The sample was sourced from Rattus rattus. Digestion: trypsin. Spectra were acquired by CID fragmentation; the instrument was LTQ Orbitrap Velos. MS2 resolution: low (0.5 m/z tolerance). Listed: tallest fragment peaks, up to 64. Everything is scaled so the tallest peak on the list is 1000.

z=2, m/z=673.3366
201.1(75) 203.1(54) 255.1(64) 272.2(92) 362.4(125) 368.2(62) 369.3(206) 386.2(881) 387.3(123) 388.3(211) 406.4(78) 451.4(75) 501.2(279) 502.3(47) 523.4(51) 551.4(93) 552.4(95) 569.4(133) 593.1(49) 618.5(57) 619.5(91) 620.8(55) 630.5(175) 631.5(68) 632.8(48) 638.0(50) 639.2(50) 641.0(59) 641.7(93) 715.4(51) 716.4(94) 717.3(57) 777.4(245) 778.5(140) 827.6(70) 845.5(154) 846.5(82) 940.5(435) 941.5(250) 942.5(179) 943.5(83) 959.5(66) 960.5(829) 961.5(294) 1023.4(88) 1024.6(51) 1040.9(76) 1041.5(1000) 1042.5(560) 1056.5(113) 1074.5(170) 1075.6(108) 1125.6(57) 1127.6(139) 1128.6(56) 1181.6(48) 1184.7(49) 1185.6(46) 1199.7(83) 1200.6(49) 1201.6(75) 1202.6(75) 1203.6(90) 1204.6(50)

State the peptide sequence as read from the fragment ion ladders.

The precursor ion (m/z 673.3366, charge 2+) has a neutral mass of 1344.659 Da.

y series read C-terminus first; origin at water plus a proton (19.018):
y2 272.2: +253.2 = maybe P + R; order not shown
y3 386.2: +114.0 = N
y4 501.2: +115.0 = D
y5 630.5: +129.3 = E
y6 777.4: +146.9 = F
y7 940.5: +163.1 = Y
From: last y ion; to: whole peptide (MH+); difference: 405.2 = T with the terminal +304.21

b-ion series, N-terminus onward, starting at 1.007 (a proton):
b1 406.4: +405.4 = T with the terminal +304.21
b2 569.4: +163.0 = Y
b3 716.4: +147.0 = F
b4 845.5: +129.1 = E
b5 960.5: +115.0 = D
b6 1074.5: +114.0 = N
The last b ion falls 253.2 short of MH+ minus water, which corresponds to maybe P + R; order not shown

These singly charged ions give only part of the sequence: (+304.21)-TYFEDN[253.2 Da].

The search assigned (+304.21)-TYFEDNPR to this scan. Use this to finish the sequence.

253.2: PR, 253.154 by calculation
The peptide's calculated mass is 1344.662 Da.

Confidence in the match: 99%
Fragment matches:
272.2,y2
386.2,y3
501.2,y4
630.5,y5
777.4,y6
940.5,y7
406.4,b1
569.4,b2
716.4,b3
845.5,b4
960.5,b5
1074.5,b6
255.1,y2-NH3
368.2,y3-H2O
369.3,y3-NH3
551.4,b2-H2O
552.4,b2-NH3
827.6,b4-H2O
1056.5,b6-H2O
387.3,y3 13C
502.3,y4 13C
631.5,y5 13C
778.5,y6 13C
846.5,b4 13C
941.5,y7 13C
961.5,b5 13C
1075.6,b6 13C